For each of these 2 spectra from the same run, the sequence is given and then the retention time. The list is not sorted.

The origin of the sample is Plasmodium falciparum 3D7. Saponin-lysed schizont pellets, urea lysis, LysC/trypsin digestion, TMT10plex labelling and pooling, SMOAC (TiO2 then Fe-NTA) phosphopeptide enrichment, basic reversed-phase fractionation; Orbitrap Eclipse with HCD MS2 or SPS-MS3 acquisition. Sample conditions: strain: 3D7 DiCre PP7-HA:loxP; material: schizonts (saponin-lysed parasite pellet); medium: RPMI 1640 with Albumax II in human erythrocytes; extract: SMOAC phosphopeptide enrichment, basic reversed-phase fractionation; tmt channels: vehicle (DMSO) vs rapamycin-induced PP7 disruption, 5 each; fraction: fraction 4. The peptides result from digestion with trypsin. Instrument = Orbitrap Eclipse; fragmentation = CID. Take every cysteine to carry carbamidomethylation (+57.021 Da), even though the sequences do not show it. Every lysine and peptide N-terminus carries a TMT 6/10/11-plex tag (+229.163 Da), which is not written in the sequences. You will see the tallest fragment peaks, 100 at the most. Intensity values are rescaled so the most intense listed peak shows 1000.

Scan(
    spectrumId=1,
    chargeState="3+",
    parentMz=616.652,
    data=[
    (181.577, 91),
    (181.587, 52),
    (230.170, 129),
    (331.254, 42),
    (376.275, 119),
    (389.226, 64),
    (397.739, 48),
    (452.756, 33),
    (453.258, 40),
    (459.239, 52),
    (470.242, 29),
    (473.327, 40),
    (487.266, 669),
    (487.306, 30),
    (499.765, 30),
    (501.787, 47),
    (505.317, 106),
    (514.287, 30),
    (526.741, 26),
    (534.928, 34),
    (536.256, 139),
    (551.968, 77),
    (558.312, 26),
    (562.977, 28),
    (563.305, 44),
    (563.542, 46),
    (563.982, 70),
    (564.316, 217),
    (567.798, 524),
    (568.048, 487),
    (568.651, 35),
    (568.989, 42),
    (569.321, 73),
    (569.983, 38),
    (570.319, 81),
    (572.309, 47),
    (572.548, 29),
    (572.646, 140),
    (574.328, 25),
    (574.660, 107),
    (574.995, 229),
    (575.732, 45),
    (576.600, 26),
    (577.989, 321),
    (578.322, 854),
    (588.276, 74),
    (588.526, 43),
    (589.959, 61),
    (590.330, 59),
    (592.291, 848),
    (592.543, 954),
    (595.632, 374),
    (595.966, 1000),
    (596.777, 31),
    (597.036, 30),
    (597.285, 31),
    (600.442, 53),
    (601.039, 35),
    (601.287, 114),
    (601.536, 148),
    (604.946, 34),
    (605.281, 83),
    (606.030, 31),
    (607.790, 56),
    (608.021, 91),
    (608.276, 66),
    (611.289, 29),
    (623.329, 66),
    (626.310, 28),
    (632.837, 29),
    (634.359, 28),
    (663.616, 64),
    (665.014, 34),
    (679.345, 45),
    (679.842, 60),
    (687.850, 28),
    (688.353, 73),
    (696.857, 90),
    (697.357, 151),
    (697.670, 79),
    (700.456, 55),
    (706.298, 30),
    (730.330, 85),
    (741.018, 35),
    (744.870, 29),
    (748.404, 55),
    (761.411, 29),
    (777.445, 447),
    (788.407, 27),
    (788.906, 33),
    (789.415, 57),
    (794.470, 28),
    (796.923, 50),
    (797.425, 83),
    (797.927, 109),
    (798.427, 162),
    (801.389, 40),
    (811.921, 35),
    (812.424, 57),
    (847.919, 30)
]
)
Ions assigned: [(376.275, "y1"), (505.317, "y2"), (634.359, "y3"), (748.404, "y4"), (452.756, "y5++"), (536.256, "y6++"), (777.445, "b4"), (389.226, "b4++"), (487.306, "y2-H2O"), (487.266, "y6-H3PO4++"), (626.310, "y8-H3PO4++"), (501.787, "b6-H3PO4++"), (623.329, "b8-H3PO4++"), (687.850, "b9-H3PO4++"), (230.170, "whole tag")]
Top candidate: IRYDS(ph)RNEEK
Match probability: 99%
Other possibilities: none found
Eluted at 38.8 min

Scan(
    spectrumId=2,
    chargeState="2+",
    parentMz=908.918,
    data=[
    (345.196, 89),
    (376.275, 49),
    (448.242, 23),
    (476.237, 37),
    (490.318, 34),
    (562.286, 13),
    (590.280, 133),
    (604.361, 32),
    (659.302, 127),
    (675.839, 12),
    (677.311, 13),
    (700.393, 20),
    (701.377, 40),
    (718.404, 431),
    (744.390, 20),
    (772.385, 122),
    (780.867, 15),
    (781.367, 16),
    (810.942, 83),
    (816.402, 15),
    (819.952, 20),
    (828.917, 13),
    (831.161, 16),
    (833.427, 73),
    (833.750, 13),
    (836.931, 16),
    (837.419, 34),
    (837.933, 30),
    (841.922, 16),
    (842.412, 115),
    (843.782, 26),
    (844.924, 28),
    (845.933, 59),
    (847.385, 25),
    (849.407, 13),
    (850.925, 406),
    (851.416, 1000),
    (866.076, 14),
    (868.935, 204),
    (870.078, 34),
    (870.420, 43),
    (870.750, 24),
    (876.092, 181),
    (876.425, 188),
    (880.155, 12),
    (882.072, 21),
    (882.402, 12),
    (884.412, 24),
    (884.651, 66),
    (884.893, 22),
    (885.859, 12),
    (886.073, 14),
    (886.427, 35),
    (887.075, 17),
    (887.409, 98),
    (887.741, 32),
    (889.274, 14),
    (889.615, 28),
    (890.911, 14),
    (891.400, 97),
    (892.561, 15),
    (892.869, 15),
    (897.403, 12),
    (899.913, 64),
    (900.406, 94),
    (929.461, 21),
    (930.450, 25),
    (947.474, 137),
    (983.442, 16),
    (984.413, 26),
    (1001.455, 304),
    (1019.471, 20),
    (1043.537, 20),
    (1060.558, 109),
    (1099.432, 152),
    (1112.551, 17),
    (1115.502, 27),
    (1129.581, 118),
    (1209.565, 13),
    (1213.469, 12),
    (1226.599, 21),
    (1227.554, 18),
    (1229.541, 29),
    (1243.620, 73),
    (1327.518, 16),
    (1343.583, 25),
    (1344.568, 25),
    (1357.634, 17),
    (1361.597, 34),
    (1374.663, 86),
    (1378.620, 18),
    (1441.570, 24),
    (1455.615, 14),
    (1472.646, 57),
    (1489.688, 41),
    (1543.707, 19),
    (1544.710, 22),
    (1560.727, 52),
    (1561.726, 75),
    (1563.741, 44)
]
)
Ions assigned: [(376.275, "y1"), (490.318, "y2"), (604.361, "y3"), (718.404, "y4"), (833.427, "y5"), (947.474, "y6"), (1060.558, "y7"), (1227.554, "y8"), (1472.646, "y10"), (345.196, "b1"), (476.237, "b2"), (590.280, "b3"), (984.413, "b6"), (1099.432, "b7"), (1213.469, "b8"), (1327.518, "b9"), (1441.570, "b10"), (700.393, "y4-H2O"), (701.377, "y4-NH3"), (816.402, "y5-NH3"), (929.461, "y6-H2O"), (930.450, "y6-NH3"), (1043.537, "y7-NH3"), (1129.581, "y8-H3PO4"), (1243.620, "y9-H3PO4"), (1374.663, "y10-H3PO4"), (1455.615, "y10-NH3"), (659.302, "b4-H3PO4"), (772.385, "b5-H3PO4"), (886.427, "b6-H3PO4"), (1001.455, "b7-H3PO4"), (1115.502, "b8-H3PO4"), (1229.541, "b9-H3PO4"), (1343.583, "b10-H3PO4"), (448.242, "a2"), (562.286, "a3"), (899.913, "precursor-H2O++"), (900.406, "precursor-NH3++")]
Top candidate: DMNS(ph)INDNNNK
Match probability: 99%
Other possibilities: none found
Eluted at 47.9 min